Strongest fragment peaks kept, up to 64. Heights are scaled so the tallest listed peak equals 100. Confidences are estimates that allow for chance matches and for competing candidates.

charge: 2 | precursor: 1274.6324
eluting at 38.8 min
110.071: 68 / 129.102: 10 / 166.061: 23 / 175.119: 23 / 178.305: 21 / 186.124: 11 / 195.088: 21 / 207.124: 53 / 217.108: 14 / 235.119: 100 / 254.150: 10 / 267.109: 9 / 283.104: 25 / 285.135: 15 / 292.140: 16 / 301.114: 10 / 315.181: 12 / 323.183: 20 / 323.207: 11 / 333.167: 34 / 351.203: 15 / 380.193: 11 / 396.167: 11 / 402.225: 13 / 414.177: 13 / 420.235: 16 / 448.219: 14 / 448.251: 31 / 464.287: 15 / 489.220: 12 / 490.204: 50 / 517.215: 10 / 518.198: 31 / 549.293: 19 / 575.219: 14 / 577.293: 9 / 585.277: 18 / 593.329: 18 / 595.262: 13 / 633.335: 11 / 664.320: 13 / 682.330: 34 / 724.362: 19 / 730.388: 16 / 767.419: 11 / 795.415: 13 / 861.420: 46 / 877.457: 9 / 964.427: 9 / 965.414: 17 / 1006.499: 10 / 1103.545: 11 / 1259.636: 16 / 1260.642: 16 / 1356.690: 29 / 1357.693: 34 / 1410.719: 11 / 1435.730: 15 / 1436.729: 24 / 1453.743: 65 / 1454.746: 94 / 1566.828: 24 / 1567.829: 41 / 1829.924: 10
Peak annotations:
110.07,immonium H
175.12,y1
254.15,int(PGV)
283.10,b3-H2O
292.14,int(PHG)
301.11,b3
323.18,int(HGK)
351.20,int(PPGV)
380.19,int(LEH)
396.17,int(EHF-H2O)
414.18,int(EHF)
420.24,int(PHGK)
448.22,int(GKFD)
448.25,y4
464.29,int(PPGVL)
517.22,b5-H2O
518.20,b5-NH3
575.22,b6-NH3
577.29,y5
593.33,int(PPGVLE)
633.34,int(PGVLEH)
682.33,int(PHGKFD)
724.36,y6
861.42,y7
964.43,b9-H2O
965.41,b9-NH3
1103.55,y9
1259.64,y11
1260.64,y11 13C
1356.69,y12
1357.69,y12 13C
1435.73,y13-H2O
1436.73,y13-H2O 13C
1453.74,y13
1454.75,y13 13C
1566.83,y14
1567.83,y14 13C
Suggested sequence: QGDPHGKFDLPPGVLEHFETATR
Confidence in the match: secure, 99%
Chemical formula: C114H170N32O35 | Monoisotopic mass: 2547.2506 Da | Share of listed intensity explained: 62% | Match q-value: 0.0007 | Observed mass: 2547.250 Da

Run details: Biological source: Scylla paramamosain. The proteins underwent trypsin digestion. Measured on Orbitrap Fusion Lumos (HCD).